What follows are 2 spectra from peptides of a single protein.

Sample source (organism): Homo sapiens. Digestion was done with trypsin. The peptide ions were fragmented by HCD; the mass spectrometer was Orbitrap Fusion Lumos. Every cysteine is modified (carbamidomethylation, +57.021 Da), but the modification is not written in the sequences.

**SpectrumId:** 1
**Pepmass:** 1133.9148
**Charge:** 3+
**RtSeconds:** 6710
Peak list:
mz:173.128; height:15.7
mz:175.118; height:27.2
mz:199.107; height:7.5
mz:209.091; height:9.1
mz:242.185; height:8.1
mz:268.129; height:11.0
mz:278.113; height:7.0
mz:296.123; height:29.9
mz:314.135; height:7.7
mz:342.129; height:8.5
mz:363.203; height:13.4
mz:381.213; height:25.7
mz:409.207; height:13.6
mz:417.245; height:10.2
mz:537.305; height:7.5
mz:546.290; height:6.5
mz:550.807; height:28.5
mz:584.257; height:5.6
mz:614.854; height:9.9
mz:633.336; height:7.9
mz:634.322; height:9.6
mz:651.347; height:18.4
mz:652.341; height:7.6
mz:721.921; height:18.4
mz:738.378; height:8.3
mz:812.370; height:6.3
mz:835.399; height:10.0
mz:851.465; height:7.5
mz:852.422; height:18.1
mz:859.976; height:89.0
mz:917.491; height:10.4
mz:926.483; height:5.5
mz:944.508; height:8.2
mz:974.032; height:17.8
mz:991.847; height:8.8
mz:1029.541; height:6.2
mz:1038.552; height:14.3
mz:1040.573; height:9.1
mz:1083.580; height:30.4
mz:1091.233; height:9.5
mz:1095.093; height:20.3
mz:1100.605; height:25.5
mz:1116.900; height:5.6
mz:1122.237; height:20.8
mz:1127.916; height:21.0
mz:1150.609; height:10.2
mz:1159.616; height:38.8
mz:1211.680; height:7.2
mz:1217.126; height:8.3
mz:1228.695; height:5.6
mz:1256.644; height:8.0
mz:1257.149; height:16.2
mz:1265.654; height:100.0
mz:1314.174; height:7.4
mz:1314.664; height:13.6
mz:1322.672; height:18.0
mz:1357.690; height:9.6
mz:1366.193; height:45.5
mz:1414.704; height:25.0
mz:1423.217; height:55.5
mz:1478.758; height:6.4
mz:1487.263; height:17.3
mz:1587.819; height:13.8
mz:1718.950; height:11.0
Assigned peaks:
175.118: y1
417.245: y3
546.290: y4
1100.605: y9
550.807: y9^2+
1228.695: y10
614.854: y10^2+
721.921: y12^2+
1718.950: y14
859.976: y14^2+
917.491: y15^2+
974.032: y16^2+
1038.552: y17^2+
1095.093: y18^2+
1159.616: y19^2+
1217.126: y20^2+
1265.654: y21^2+
1322.672: y22^2+
1366.193: y23^2+
1423.217: y24^2+
1487.263: y25^2+
314.135: b3
1083.580: y9-NH3
1211.680: y10-NH3
851.465: y14-NH3^2+
1029.541: y17-H2O^2+
1150.609: y19-H2O^2+
1256.644: y21-H2O^2+
1257.149: y21-NH3^2+
1314.174: y22-NH3^2+
1357.690: y23-NH3^2+
1414.704: y24-NH3^2+
1478.758: y25-NH3^2+
209.091: b2-H2O
296.123: b3-H2O
409.207: b4-H2O
537.305: b5-H2O
651.347: b6-H2O
738.378: b7-H2O
852.422: b8-H2O
199.107: a2
1127.916: precursor-H2O^3+
242.185: internal LK
342.129: internal PDE
584.257: internal PDEIE
Peptide call: EPSLKNSNPDEIEIDFETLKPSTLRELER
Reliability: 99%

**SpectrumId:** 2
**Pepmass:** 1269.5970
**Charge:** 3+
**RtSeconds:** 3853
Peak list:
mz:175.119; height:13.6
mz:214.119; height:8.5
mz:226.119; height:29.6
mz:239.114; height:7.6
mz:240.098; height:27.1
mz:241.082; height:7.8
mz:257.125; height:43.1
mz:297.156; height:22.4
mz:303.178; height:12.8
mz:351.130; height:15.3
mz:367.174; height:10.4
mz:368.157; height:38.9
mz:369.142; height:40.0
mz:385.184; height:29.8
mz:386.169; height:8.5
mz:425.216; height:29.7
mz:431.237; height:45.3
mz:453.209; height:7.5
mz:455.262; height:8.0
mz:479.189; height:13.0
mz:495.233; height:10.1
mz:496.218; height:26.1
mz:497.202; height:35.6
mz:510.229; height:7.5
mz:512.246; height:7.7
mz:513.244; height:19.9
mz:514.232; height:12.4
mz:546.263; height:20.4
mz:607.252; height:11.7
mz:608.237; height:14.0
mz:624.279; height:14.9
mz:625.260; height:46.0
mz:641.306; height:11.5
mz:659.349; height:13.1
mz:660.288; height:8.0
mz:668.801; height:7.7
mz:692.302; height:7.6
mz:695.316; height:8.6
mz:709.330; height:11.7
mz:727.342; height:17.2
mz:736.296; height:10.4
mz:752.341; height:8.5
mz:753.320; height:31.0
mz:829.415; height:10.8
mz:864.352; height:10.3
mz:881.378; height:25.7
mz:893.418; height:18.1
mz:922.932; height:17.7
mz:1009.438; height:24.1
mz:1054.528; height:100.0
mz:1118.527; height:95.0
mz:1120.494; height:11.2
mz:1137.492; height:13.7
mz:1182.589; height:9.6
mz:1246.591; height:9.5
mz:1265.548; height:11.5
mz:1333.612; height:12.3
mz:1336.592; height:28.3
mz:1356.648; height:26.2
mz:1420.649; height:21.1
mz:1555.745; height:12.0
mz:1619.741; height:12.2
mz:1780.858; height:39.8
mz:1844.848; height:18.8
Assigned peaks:
175.119: y1
303.178: y2
431.237: y3
546.263: y4
659.349: y5
893.418: y7
1118.527: y9
1246.591: y10
1333.612: y11
1420.649: y12
1619.741: y14
1844.848: y16
922.932: y16^2+
241.082: b2
369.142: b3
497.202: b4
625.260: b5
753.320: b6
881.378: b7
1009.438: b8
1137.492: b9
1265.548: b10
1336.592: b11
829.415: y7-CH4SO
1054.528: y9-CH4SO
1182.589: y10-CH4SO
1356.648: y12-CH4SO
1555.745: y14-CH4SO
1780.858: y16-CH4SO
351.130: b3-H2O
479.189: b4-H2O
607.252: b5-H2O
608.237: b5-NH3
736.296: b6-NH3
864.352: b7-NH3
214.119: internal AAA
226.119: internal PQ
257.125: internal QQ
297.156: internal PQA
368.157: internal EQQ-H2O
385.184: internal QQQ
386.169: internal EQQ
425.216: internal PQAQ
512.246: internal PQAQS
513.244: internal QQQQ
Peptide call: (-17.03)-QEQQQQQQQQAAAVAAAATPQAQSSQPQSM(+15.99)LDQQR
Reliability: 99%

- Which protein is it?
  Bromodomain-containing protein 4 (BRD4, O60885).

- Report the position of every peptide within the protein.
  EPSLKNSNPDEIEIDFETLKPSTLRELER (641-669), QEQQQQQQQQAAAVAAAATPQAQSSQPQSMLDQQR (1291-1325).

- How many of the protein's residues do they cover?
  Covered: 64 of 1362 residues = 5%.